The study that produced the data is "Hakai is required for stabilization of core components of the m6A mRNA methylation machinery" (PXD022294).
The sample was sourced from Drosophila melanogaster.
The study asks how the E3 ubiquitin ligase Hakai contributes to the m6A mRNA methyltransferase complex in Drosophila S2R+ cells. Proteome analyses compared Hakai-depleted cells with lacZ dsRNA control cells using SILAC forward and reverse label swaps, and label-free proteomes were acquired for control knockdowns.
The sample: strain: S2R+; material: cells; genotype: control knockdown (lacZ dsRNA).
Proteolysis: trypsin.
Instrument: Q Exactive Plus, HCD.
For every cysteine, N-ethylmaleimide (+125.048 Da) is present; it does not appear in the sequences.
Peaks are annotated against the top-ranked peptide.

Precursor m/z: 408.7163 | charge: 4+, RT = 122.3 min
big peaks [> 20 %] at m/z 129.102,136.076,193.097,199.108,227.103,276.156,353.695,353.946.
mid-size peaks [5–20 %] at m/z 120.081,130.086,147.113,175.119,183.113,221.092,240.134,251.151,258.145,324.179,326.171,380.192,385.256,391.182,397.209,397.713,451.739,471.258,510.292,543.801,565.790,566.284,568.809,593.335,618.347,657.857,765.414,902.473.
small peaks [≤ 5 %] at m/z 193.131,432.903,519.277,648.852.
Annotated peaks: y1 = 147.113, y2 = 276.156, y3 = 391.182, y4 = 519.277, y5 = 618.347, y6 = 765.414, y7 = 902.473, y7^2+ = 451.739, y9^2+ = 543.801, y10^2+ = 593.335, y11^2+ = 657.857, y12^3+ = 471.258, y12^4+ = 353.695, b2 = 221.092, y1-18 = 129.102, y1-17 = 130.086, y2-18 = 258.145, y11-18^2+ = 648.852, a2 = 193.097, PE-28 internal = 199.108, PE internal = 227.103, LH internal = 251.151, PEV internal = 326.171, PEVA internal = 397.209, PEVAL internal = 510.292, imm(F) = 120.081, imm(Y) = 136.076, y12^4+ isotope = 353.946
Candidates, best first:
1. GYPEVALHFVKDEK (99%)
Modified residues: none
Monoisotopic mass: 1630.8355 Da
Intensity explained: 84%
Backbone bonds with an ion: 11 of 13
From protein: Coatomer subunit alpha (alphaCOP, O77285)
Protein's organism: Drosophila melanogaster
Order taken from the database: G1-Y2, A6-L7